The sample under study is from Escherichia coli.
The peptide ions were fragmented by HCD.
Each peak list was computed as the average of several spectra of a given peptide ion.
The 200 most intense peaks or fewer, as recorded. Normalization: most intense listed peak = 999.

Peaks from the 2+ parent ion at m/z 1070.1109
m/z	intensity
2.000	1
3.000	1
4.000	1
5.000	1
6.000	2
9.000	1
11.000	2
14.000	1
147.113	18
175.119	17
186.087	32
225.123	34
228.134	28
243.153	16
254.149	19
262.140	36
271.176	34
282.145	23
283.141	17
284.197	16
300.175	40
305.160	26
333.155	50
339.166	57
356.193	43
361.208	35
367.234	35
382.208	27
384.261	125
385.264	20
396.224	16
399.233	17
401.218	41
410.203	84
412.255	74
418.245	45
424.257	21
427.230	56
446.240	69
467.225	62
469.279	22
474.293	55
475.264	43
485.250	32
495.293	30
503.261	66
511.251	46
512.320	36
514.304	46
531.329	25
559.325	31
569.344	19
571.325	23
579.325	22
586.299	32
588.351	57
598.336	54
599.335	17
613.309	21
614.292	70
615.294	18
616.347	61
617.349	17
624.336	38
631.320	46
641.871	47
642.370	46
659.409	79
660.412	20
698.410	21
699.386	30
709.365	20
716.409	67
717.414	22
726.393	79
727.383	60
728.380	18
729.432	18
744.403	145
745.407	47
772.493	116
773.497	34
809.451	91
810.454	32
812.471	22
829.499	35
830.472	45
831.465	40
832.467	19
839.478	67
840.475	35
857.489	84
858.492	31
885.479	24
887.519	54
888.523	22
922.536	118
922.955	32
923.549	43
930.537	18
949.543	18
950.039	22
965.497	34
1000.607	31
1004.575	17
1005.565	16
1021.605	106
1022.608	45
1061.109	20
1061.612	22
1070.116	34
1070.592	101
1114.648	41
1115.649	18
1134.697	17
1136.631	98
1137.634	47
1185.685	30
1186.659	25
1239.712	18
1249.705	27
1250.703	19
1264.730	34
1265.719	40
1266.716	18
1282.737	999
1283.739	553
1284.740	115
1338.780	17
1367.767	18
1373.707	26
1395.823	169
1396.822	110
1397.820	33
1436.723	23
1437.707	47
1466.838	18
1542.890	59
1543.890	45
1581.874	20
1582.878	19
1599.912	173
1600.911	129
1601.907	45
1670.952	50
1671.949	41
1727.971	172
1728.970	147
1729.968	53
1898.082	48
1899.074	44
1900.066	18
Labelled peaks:
175.119  y1
271.176  a3
282.145  b3-NH3
305.160  y2-NH3
384.261  a4
385.264  a4 isotope
412.255  b4
469.279  b5
579.325  b6-H2O
1061.109  parent-H2O 2+
1061.612  parent-H2O 2+ isotope
1070.116  parent 2+
1542.890  y13
1543.890  y13 isotope
1670.952  y14
1671.949  y14 isotope
1727.971  y15
1728.970  y15 isotope
1729.968  y15 2nd isotope
Candidate: GLQIGQRRVVELPLGSNFR 60%